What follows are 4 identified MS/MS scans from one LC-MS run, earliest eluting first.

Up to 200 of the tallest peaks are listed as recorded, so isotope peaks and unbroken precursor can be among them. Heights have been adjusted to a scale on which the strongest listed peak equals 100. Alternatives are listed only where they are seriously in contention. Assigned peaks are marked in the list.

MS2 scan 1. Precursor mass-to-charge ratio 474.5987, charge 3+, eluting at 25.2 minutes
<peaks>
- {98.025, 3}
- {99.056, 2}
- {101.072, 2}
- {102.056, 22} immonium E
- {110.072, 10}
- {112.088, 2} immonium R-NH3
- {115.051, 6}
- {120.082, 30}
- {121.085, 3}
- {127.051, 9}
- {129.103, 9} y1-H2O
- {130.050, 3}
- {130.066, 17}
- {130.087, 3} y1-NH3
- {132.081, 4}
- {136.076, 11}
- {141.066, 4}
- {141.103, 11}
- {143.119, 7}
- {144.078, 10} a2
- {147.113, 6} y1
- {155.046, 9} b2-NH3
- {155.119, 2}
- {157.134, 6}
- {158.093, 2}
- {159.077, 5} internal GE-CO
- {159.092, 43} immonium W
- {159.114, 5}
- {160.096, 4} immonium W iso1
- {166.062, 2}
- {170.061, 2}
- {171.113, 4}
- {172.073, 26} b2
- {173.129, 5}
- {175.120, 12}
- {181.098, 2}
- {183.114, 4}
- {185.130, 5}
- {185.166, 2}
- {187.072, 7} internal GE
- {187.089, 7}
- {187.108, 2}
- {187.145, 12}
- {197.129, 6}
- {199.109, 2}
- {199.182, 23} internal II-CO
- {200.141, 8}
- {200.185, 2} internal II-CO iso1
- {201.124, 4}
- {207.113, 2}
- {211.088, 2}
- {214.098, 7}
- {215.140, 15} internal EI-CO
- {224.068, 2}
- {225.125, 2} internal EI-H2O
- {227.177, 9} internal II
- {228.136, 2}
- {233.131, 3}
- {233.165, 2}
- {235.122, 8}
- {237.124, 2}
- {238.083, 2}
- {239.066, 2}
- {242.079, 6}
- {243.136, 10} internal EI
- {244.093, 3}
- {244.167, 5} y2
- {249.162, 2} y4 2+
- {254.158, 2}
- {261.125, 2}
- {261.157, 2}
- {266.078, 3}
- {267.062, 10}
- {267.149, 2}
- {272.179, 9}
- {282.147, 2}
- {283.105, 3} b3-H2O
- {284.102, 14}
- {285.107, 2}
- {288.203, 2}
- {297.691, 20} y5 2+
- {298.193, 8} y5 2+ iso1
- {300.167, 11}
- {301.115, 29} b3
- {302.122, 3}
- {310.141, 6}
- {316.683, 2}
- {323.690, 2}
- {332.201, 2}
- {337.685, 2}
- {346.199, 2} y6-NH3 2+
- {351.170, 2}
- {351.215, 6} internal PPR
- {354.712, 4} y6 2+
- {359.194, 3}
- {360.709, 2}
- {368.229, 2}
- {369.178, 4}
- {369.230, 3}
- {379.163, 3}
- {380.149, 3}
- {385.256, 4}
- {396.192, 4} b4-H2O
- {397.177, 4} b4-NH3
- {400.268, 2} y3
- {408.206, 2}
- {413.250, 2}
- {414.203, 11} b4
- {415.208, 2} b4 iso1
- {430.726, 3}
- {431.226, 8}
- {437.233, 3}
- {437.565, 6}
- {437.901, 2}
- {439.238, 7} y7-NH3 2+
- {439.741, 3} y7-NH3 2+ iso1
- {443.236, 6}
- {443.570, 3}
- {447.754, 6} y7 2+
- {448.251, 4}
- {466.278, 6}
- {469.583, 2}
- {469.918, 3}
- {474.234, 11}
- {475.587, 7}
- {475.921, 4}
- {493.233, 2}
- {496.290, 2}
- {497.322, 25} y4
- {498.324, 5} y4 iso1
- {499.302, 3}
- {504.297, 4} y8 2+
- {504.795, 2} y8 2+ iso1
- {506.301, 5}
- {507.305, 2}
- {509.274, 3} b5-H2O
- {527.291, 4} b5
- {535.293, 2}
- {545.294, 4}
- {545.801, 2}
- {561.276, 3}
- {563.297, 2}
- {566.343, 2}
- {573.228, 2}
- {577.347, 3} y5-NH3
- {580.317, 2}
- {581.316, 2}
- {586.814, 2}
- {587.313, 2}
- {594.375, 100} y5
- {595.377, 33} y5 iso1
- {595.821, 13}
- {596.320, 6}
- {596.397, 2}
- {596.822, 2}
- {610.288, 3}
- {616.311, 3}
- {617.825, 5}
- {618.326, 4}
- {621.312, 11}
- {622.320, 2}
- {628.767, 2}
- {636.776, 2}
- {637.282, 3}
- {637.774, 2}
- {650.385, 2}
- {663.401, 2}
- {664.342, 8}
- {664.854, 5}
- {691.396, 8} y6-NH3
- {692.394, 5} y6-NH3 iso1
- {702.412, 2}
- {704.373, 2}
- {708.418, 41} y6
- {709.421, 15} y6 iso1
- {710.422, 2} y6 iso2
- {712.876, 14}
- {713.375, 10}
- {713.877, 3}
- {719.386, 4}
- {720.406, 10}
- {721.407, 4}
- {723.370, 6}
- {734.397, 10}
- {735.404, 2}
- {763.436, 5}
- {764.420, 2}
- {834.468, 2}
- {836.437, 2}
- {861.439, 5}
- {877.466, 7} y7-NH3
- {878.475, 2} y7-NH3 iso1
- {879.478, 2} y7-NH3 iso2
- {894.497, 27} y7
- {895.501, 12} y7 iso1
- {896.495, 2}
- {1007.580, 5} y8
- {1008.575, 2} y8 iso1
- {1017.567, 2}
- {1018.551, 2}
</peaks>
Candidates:
- NGEIIWNPPRPK as its M+1 isotope	confident, 99%
Modified residues: none; Observed mass: 1420.774 Da (M+1 peak)

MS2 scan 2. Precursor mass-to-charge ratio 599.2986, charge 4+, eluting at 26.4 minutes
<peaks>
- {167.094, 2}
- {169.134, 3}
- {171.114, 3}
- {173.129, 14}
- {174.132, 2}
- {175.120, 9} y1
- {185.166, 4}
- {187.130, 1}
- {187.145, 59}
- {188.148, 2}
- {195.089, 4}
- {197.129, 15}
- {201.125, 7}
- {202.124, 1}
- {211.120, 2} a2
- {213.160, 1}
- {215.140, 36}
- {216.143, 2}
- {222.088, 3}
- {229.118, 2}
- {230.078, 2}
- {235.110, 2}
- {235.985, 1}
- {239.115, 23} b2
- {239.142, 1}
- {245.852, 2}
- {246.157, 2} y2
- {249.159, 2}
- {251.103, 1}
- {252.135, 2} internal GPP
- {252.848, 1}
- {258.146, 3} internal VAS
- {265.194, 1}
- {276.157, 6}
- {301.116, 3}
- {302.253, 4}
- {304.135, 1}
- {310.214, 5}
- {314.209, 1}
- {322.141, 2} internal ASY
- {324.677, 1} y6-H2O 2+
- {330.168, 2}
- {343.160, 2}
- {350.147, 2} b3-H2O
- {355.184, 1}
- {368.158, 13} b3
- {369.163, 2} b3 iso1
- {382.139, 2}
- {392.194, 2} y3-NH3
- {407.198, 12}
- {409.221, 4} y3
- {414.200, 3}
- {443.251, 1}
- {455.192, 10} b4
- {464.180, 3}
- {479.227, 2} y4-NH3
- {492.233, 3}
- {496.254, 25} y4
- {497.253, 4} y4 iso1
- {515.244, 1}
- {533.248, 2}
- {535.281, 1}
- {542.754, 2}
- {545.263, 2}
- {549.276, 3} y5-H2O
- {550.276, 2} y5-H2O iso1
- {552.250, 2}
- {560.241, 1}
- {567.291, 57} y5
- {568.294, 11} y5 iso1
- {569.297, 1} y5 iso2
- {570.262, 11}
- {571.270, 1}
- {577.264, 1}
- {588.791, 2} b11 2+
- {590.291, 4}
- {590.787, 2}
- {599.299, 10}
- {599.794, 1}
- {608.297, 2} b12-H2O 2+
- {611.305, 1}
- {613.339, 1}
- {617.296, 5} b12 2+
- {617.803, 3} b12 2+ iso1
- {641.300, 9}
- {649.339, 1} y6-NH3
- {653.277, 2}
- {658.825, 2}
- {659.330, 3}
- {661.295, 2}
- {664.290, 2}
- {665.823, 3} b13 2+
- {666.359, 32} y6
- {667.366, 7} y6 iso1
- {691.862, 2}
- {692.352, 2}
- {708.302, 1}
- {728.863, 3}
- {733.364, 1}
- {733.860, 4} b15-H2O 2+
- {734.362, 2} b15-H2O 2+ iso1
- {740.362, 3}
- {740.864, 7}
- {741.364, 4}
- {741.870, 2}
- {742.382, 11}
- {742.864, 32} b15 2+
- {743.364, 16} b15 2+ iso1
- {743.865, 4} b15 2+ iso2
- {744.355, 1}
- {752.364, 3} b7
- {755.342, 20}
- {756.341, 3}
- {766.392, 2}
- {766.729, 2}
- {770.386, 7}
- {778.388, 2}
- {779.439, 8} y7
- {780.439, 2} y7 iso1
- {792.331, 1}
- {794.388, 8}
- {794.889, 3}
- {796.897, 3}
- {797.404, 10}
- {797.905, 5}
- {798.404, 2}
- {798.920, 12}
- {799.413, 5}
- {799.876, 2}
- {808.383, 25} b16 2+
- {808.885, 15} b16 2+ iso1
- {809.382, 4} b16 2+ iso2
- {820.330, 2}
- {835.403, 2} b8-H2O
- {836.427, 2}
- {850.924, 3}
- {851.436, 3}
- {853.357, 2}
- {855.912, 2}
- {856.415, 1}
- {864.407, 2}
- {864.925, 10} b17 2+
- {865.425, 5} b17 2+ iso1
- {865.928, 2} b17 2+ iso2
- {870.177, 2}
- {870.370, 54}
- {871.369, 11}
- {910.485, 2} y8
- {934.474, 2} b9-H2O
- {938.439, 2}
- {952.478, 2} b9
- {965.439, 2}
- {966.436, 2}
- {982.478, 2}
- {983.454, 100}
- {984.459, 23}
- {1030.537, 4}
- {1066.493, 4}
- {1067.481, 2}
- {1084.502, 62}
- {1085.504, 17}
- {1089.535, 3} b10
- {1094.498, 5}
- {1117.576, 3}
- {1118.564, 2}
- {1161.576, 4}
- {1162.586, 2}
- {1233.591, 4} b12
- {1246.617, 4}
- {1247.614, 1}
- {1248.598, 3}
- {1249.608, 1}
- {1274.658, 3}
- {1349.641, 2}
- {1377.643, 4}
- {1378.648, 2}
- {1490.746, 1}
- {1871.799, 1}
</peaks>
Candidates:
- THESPTVTVHSGPPGMLVASYAR	probable, 90%
Modified residues: none; Observed mass: 2393.165 Da

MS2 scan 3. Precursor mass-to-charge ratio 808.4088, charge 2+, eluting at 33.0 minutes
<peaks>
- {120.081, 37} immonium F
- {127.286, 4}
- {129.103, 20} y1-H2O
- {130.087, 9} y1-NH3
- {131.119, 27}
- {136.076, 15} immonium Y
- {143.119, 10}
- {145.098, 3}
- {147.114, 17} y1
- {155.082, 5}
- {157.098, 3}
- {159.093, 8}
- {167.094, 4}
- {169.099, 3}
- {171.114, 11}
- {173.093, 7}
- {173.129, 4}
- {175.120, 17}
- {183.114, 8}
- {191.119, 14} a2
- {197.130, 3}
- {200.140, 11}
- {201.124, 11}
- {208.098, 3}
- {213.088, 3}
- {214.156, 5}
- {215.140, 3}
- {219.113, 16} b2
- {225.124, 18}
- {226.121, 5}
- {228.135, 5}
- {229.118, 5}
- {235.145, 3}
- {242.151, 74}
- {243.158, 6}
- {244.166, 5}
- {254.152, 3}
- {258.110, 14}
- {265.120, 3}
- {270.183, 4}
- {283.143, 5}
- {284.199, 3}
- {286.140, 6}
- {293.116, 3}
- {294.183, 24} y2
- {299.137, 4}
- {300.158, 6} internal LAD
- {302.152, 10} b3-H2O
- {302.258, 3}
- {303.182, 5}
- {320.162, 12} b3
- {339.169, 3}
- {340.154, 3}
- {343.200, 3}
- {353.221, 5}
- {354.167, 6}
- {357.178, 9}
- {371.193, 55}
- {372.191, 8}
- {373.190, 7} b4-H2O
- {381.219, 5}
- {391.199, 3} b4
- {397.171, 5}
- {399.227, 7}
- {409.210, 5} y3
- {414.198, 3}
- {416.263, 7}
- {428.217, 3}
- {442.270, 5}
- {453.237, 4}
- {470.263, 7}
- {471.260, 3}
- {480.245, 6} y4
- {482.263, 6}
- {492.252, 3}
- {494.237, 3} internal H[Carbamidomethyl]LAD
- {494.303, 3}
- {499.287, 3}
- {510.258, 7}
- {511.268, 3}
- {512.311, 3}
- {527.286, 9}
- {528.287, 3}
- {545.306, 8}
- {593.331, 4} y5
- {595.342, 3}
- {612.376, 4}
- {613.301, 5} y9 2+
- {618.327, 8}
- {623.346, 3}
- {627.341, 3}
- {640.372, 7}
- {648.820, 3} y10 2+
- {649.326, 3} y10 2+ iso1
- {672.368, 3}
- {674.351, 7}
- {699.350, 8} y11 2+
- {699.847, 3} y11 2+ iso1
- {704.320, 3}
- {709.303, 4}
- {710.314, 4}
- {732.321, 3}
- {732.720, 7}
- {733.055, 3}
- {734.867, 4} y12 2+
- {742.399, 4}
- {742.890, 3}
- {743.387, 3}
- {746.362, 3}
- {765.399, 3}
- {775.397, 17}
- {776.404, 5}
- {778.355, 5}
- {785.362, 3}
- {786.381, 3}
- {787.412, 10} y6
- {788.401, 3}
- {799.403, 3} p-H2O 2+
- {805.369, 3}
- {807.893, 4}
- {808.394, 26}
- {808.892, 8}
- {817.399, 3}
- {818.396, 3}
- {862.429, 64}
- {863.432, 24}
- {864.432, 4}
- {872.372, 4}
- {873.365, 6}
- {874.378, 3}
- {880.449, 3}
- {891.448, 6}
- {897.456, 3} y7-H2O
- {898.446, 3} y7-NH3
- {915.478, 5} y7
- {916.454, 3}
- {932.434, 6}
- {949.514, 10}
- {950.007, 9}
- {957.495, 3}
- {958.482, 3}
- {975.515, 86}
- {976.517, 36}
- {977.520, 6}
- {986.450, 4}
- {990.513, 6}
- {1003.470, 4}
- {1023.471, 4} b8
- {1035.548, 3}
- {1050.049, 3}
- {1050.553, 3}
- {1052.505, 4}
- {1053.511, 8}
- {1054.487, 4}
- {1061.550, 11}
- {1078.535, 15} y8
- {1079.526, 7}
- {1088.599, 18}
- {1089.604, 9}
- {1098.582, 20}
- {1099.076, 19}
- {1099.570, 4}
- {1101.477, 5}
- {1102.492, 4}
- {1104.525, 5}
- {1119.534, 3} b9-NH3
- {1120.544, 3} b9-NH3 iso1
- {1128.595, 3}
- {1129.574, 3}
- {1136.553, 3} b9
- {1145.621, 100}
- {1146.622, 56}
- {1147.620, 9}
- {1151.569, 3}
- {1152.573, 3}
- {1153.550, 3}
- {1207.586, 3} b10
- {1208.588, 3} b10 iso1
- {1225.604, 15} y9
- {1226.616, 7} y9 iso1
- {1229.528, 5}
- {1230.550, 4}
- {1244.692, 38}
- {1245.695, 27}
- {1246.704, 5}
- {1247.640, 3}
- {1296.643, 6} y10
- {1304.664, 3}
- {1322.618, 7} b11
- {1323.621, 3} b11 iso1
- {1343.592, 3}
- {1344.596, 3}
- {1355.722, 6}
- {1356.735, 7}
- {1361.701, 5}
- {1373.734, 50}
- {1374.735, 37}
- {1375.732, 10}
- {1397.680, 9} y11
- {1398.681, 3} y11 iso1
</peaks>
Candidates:
- FATAFYQH[Carbamidomethyl]LADFK	probable, 90%
Modified residues: carbamidomethylation on H8; Source protein: Antithrombin-III (SERPINC1, A0A9L0S3J2); Observed mass: 1614.803 Da

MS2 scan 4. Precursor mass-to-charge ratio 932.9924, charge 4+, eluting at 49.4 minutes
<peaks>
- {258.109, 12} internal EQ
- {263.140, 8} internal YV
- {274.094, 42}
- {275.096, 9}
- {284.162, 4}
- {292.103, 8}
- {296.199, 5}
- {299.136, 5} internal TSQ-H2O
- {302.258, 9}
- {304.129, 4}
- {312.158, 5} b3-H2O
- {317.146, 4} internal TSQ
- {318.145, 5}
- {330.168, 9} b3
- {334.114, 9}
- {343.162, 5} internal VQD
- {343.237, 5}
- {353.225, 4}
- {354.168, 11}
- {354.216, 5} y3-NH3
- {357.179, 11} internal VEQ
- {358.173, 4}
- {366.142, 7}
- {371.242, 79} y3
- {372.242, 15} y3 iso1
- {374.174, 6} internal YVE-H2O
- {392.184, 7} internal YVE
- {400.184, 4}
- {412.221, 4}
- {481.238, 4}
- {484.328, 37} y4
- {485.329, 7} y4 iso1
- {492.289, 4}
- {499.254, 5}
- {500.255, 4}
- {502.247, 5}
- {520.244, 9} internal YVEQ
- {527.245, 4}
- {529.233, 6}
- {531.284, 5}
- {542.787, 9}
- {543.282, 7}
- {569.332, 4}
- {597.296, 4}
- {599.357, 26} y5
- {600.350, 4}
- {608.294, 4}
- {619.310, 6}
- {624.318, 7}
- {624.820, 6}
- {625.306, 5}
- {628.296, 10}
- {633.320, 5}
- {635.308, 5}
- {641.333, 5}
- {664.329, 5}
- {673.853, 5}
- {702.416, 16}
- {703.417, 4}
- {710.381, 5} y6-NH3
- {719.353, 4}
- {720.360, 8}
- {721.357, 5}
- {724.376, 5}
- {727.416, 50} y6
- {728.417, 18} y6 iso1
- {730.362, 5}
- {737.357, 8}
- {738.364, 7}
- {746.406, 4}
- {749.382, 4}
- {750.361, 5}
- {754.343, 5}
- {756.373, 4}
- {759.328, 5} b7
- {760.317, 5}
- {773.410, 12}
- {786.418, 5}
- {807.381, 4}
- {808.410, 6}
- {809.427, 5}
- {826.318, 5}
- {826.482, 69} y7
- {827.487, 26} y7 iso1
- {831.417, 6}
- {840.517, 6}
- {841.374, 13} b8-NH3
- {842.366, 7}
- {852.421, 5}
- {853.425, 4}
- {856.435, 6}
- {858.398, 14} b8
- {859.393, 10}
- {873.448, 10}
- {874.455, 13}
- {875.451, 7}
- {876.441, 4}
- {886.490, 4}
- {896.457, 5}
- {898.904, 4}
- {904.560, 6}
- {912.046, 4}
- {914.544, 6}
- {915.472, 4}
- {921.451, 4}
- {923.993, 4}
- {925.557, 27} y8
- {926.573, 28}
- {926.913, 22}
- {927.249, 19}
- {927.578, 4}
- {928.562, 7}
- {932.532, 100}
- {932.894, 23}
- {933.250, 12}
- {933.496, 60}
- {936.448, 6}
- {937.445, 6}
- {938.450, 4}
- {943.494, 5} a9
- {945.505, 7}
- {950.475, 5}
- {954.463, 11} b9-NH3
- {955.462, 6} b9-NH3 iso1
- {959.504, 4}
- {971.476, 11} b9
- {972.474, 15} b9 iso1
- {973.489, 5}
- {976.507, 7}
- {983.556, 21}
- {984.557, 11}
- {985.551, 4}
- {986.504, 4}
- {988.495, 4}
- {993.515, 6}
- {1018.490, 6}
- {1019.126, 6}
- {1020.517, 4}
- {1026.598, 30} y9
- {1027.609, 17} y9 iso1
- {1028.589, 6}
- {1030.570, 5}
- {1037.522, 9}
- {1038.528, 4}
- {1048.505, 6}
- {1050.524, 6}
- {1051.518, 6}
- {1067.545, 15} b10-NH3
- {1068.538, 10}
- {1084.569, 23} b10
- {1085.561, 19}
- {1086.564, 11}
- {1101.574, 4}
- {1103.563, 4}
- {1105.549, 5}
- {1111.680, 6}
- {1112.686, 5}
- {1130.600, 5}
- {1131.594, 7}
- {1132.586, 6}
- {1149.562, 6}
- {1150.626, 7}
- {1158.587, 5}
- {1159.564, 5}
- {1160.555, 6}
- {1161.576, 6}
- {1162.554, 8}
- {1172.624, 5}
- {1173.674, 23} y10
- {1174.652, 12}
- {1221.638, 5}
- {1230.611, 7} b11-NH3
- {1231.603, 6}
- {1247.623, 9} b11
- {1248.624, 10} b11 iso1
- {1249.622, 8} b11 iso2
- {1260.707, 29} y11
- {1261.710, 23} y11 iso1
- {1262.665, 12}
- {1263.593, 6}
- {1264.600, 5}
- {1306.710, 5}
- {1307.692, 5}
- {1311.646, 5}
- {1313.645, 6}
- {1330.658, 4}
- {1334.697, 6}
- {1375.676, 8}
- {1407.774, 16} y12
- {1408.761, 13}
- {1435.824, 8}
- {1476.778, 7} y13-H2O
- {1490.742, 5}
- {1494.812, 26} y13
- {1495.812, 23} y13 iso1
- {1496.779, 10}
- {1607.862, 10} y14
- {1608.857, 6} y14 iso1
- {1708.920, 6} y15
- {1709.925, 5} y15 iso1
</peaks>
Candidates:
- TEVSNNNVLIYVEQVTSQTLSFSFTVVQDIPVR as its M+2 isotope	probable, 95%
Modified residues: none; Source protein: Alpha-2-macroglobulin (A2M, F6QAD8); Observed mass: 3727.940 Da (M+2 peak)

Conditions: Taxon: Equus caballus. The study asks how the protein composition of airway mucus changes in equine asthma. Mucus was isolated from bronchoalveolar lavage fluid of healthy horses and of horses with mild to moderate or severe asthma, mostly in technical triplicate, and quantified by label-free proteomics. Alcian Blue precipitation of mucus from cell-free BALF, resolubilisation, dialysis, FASP with Lys-C/trypsin digestion, C18 StageTip desalting; nano-LC (PepMap C18, 50 cm) on Q Exactive HF, data-dependent top-15, label-free quantification. The sample: material: airway mucus from bronchoalveolar lavage fluid; extract: Alcian Blue precipitated mucus pellet, FASP tryptic digest. Digestion was done with trypsin. Precursors were fragmented using HCD; instrument: Q Exactive HF.